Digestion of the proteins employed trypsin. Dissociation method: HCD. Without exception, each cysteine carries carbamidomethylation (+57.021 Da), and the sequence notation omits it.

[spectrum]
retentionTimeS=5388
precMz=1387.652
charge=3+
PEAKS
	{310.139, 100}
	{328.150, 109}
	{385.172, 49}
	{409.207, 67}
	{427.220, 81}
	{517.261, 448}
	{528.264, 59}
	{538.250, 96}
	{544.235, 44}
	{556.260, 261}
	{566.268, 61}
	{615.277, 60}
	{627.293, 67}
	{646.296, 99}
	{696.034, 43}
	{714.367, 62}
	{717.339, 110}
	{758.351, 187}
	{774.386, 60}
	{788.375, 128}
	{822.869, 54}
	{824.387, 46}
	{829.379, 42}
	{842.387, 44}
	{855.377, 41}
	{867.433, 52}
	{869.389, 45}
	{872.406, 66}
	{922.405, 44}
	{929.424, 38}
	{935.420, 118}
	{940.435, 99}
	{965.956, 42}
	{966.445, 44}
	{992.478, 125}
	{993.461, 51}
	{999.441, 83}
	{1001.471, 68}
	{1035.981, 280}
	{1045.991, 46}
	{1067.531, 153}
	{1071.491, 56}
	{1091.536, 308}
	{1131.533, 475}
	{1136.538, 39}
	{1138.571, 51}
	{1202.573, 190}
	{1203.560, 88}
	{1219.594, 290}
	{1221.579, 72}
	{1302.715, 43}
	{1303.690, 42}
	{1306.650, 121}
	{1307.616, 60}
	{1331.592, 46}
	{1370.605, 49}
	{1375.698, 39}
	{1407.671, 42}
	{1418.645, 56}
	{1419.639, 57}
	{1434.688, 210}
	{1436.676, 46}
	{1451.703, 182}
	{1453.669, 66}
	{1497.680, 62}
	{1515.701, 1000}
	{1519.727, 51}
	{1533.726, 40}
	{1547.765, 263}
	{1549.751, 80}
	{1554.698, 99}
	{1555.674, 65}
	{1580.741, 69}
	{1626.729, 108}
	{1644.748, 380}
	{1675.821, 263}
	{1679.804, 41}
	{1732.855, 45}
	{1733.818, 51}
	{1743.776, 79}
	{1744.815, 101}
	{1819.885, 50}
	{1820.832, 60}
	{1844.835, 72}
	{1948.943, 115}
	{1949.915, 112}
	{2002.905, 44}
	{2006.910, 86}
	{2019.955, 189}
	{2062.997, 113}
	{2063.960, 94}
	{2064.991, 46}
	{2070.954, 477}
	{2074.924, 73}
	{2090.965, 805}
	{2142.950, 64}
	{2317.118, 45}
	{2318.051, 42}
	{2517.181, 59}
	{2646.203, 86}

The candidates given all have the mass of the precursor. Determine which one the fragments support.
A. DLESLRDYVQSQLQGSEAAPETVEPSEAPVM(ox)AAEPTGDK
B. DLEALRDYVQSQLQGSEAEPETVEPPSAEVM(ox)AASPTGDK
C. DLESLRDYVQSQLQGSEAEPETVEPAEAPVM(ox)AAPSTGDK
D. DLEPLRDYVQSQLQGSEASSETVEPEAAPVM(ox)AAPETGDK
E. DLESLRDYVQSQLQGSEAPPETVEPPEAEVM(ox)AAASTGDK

A, which is DLESLRDYVQSQLQGSEAAPETVEPSEAPVM(ox)AAEPTGDK. The number of matched b and y ions is 39 for A, 3 for B, 16 for C, 8 for D and 17 for E.

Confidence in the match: confident, 99%
Labelled peaks: [(310.139, "int. PET-H2O"), (328.150, "int. PET"), (385.172, "int. PSEA"), (427.220, "int. PETV"), (517.261, "y5"), (556.260, "int. PETVE"), (566.268, "y11(2+)"), (615.277, "int. PVM(ox)AAE"), (646.296, "y6"), (714.367, "b6"), (717.339, "y7"), (758.351, "y15(2+)"), (774.386, "b13(2+)"), (788.375, "y8"), (822.869, "y16(2+)"), (872.406, "y17(2+)"), (935.420, "y9"), (965.956, "b17-H2O(2+)"), (966.445, "b17-NH3(2+)"), (992.478, "b8"), (1001.471, "b18-H2O(2+)"), (1035.981, "y20(2+)"), (1045.991, "b19(2+)"), (1067.531, "y11-CH4SO"), (1071.491, "y21(2+)"), (1091.536, "b9"), (1131.533, "y11"), (1138.571, "y12-CH4SO"), (1202.573, "y12"), (1219.594, "b10"), (1306.650, "b11"), (1307.616, "y26(2+)"), (1331.592, "y13"), (1418.645, "y14"), (1419.639, "y28-NH3(2+)"), (1434.688, "b12"), (1451.703, "y15-CH4SO"), (1497.680, "y15-H2O"), (1515.701, "y15"), (1547.765, "b13"), (1580.741, "y16-CH4SO"), (1626.729, "y16-H2O"), (1644.748, "y16"), (1675.821, "b14"), (1679.804, "y17-CH4SO"), (1732.855, "b15"), (1743.776, "y17"), (1819.885, "b16"), (1844.835, "y18"), (1948.943, "b17"), (2002.905, "b18-NH3"), (2019.955, "b18"), (2062.997, "a19"), (2070.954, "y20"), (2090.965, "b19"), (2317.118, "b21"), (2517.181, "b23"), (2646.203, "b24")]